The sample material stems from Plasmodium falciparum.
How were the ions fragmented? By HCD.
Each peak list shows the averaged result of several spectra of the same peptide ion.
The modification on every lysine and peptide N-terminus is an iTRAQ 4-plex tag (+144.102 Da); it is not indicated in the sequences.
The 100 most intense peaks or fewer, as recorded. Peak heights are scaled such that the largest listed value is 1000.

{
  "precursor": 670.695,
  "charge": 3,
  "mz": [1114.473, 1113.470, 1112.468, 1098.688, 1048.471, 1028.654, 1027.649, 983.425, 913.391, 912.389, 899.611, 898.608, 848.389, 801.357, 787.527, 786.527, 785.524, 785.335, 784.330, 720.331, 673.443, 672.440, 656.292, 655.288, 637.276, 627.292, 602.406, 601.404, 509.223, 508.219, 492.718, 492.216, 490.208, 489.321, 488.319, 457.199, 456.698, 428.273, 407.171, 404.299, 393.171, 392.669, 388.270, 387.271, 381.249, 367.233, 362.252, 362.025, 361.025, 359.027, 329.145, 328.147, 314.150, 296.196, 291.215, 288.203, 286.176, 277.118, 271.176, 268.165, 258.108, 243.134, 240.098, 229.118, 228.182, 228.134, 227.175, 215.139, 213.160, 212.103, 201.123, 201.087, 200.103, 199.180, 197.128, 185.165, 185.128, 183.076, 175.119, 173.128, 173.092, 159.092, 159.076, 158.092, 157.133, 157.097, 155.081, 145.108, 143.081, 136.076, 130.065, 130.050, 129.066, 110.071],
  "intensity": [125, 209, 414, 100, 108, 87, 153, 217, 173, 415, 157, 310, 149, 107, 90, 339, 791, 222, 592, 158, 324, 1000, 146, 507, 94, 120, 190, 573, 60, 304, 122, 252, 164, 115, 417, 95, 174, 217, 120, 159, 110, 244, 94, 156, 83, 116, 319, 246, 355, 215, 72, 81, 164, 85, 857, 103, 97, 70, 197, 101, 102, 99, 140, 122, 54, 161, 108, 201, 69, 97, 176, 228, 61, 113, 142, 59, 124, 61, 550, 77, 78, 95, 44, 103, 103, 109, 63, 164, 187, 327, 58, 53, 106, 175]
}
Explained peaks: 672.440: y6 | 785.524: y7 | 784.330: b5 | 601.404: y5 | 175.119: y1 | 655.288: b4 | 488.319: y4 | 912.389: b6 | 1112.468: b8 | 786.527: y7 iso1 | 673.443: y6 iso1 | 898.608: y8 | 508.219: b3 | 201.087: AE internal | 785.335: b5 iso1 | 983.425: b7 | 1113.470: b8 iso1 | 215.139: LT internal | 271.176: y2-NH3 | 602.406: y5 iso1 | 201.123: TV internal | 913.391: b6 iso1 | 490.208: b3-H2O | 145.108: intact tag | 720.331: b5-CH4SO | 899.611: y8 iso1 | 387.271: y3 | 1027.649: y9 | 848.389: b6-CH4SO | 656.292: b4 iso1 | 197.128: LT-H2O internal | 240.098: EQ-H2O internal | 1114.473: b8 iso2 | 185.128: LA internal | 407.171: b2 | 627.292: a4 | 489.321: y4 iso1 | 199.180: IL-CO internal | 227.175: IL internal | 1048.471: b8-CH4SO | 157.133: LA-CO internal | 158.092: y1-NH3 | 288.203: y2 | 258.108: EQ internal | 268.165: ALT-H2O internal | 1098.688: y10 | 243.134: EI internal | 286.176: ALT internal | 637.276: b4-H2O | 787.527: y7 iso2 | 1028.654: y9 iso1 | 173.092: AE-CO internal | 173.128: TV-CO internal | 329.145: EQA internal | 277.118: FE internal | 213.160: VL internal | 200.103: QA internal | 183.076: AE-H2O internal | 509.223: b3 iso1 | 185.165: VL-CO internal
Proposed peptide: DM[Oxidation]TFEQAEILALTVLR
Certainty: confident
Runners-up: none found
Modified residues: oxidation on M2
Chemical formula: C86[13C]3H148N21[15N]O28S
Matched intensity: 69%
Backbone bonds with an ion: 14 of 15
Order taken from the database: D1-M2